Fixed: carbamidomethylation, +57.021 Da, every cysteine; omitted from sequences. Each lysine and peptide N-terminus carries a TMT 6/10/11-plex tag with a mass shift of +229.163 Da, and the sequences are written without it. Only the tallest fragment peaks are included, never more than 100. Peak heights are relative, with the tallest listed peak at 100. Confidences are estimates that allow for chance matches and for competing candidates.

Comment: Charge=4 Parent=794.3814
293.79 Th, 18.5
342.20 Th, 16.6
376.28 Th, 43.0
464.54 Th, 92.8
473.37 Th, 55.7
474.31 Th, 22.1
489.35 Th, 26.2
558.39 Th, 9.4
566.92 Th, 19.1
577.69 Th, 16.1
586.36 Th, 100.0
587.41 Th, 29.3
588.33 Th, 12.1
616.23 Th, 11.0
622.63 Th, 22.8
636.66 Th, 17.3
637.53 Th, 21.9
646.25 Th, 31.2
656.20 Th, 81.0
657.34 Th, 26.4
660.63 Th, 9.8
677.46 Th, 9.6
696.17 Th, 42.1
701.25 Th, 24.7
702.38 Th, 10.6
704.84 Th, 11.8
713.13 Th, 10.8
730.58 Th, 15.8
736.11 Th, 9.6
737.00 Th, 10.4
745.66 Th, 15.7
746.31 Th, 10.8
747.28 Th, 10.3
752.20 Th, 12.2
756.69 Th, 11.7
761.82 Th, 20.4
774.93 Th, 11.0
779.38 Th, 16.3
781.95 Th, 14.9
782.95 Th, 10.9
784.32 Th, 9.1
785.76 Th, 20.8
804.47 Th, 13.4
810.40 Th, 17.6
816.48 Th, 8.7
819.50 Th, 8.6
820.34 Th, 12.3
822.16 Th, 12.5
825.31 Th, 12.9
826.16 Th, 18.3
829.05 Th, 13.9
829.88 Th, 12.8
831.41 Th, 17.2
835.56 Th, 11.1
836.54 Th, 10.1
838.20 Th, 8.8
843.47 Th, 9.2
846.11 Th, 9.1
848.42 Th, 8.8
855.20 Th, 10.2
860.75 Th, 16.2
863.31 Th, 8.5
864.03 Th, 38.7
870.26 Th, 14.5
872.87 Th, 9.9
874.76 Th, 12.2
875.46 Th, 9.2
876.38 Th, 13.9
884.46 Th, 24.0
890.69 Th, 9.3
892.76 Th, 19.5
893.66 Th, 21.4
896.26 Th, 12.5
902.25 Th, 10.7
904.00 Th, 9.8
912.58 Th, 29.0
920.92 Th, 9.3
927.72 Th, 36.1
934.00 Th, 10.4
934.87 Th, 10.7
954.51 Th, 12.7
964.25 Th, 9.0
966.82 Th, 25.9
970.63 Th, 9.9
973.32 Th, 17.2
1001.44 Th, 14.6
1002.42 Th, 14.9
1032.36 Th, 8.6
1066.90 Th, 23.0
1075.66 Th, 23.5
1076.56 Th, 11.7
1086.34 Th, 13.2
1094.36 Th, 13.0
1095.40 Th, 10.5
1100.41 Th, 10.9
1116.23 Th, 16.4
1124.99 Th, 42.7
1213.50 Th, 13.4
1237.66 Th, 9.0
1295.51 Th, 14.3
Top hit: SEPLPTFNQFS(ph)PISS(ph)PEPEDPIK, 85%; SEPLPTFNQFS(ph)PIS(ph)SPEPEDPIK, 10%
The site of the modification is ambiguous.
PTMs: phosphorylation on S11 and phosphorylation on S15 | Molecular formula: C132[13C]8H216N28[15N]2O49P2 | Mass error: -1.6 ppm | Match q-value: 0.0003 | Protein: Zinc finger protein 592 (ZNF592, Q92610) | Protein positions: 132-154 | Taxon: Homo sapiens | Residues the ladder does not order: S1-L4, P5-F7, N8-E17, P18-E19
Fragment assignments for the first candidate: y3 (586.36); y6++ (464.54); b4 (656.20); y1 (376.28); b17++ (1124.99); y6 or b14++ (927.72); y3 13C (587.41); b4 13C (657.34); y2 (489.35); y4 (701.25); b17-H3PO4++ (1075.66); b11++ or b12-H3PO4++ (779.38); b11-H3PO4++ (730.58); b7 (1001.44); b13-H3PO4++ (835.56); y4 13C (702.38); b19++ (1237.66)

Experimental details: Source species: Homo sapiens. Sample details: strain: HEK293T; material: cells; extract: phosphopeptide enrichment (Fe-NTA); fraction: 5. Enzyme: trypsin. How were the spectra acquired? On Orbitrap Fusion Lumos, using CID. Expect fragment mass errors of up to 0.5 m/z.